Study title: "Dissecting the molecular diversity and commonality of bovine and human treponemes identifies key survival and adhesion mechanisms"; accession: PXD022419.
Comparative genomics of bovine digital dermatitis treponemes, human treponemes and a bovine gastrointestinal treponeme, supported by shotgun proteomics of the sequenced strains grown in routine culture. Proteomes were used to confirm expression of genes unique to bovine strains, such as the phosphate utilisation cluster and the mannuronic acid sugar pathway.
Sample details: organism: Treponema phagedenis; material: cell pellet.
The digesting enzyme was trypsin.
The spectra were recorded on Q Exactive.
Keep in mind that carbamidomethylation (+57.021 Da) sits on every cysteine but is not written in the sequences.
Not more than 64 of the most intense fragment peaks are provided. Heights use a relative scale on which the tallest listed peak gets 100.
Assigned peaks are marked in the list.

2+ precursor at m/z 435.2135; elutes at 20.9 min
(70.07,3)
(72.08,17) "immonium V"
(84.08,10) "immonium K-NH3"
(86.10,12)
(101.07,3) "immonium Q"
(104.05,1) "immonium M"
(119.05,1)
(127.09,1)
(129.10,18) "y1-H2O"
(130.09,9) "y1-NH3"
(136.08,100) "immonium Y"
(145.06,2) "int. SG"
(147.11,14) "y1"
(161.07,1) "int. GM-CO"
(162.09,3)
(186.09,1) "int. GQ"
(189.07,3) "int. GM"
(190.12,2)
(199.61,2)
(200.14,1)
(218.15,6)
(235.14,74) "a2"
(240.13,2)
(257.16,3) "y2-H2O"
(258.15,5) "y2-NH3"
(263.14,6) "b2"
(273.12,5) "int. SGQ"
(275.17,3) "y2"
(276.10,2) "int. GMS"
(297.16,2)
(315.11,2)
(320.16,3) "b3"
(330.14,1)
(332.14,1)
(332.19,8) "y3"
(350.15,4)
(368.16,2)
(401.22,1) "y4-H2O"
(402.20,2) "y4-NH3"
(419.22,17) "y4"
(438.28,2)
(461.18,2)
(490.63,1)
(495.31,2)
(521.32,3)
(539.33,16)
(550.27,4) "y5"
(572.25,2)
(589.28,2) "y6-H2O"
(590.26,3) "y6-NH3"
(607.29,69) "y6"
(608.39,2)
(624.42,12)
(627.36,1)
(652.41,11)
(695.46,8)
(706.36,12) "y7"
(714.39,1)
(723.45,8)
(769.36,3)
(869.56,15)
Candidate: YVGMSGQK
Assignment confidence: almost certain, 99%
Modifications: none | Monoisotopic mass: 868.4113 Da | Error: +1.3 ppm | Matched intensity: 75% | Bonds covered: 7 of 7 | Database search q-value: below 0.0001 | Residues whose order the peaks leave open: none
Probable second peptide in the scan: RPLATIAK [z=2] - y2 218.15, b4 438.28, b5 539.33, b6 652.41, b7 723.45